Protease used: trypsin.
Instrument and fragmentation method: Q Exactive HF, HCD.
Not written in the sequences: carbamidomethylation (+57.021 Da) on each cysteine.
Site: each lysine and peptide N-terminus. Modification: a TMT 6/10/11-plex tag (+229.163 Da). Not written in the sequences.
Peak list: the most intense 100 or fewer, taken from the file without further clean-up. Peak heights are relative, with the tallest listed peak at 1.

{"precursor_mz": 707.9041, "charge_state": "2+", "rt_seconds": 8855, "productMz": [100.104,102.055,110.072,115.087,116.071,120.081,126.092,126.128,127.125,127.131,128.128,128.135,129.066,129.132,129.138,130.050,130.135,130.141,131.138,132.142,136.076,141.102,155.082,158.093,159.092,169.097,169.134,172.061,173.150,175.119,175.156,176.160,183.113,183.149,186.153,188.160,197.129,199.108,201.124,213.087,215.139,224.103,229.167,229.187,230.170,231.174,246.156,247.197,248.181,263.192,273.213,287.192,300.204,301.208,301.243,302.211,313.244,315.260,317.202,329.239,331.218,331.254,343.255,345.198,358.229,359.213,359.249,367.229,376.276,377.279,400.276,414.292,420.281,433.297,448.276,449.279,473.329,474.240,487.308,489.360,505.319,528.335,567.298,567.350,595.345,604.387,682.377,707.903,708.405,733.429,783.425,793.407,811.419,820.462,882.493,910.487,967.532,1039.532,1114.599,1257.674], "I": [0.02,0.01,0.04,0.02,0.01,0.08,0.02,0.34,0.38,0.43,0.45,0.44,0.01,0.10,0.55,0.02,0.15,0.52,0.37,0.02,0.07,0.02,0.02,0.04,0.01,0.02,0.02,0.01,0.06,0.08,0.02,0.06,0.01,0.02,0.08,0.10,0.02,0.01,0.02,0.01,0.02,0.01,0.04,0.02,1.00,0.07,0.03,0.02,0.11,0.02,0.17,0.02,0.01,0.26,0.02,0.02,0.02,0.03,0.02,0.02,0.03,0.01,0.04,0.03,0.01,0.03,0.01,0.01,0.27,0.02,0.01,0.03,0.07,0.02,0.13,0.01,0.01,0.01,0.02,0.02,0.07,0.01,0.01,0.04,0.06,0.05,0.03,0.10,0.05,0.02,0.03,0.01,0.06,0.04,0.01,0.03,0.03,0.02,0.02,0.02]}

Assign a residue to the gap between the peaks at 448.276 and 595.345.
Gap of 147.069 observed, consistent with residue mass 147.068 for phenylalanine (F).

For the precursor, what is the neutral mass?
1413.794 Da, the result of (m/z minus 1.00728) times 2.

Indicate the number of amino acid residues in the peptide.
Peptide length = 8 residues.

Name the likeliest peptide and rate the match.
1. AFFSEVEK (confidence 0.99)

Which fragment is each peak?
102.055: imm E, 120.081: imm F, 126.128: tag reporter, 127.125: tag reporter, 127.131: tag reporter, 128.128: tag reporter, 128.135: tag reporter, 129.132: tag reporter, 129.138: tag reporter, 130.135: tag reporter, 130.141: tag reporter, 131.138: tag reporter, 132.142: tag reporter isotope, 230.170: cleaved tag, 231.174: cleaved tag isotope, 273.213: a(1), 301.208: b(1), 302.211: b(1) isotope, 359.249: y(1)-NH3, 376.276: y(1), 377.279: y(1) isotope, 420.281: a(2), 448.276: b(2), 449.279: b(2) isotope, 487.308: y(2)-H2O, 505.319: y(2), 567.350: a(3), 595.345: b(3), 604.387: y(3), 682.377: b(4), 707.903: precursor^2+, 708.405: precursor^2+ isotope, 733.429: y(4), 783.425: a(5), 793.407: b(5)-H2O, 811.419: b(5), 820.462: y(5), 882.493: a(6), 910.487: b(6), 967.532: y(6), 1039.532: b(7), 1114.599: y(7)

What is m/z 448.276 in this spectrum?
The identity of the m/z 448.276 peak is b(2): the first 2 residues (AF), charge 1+.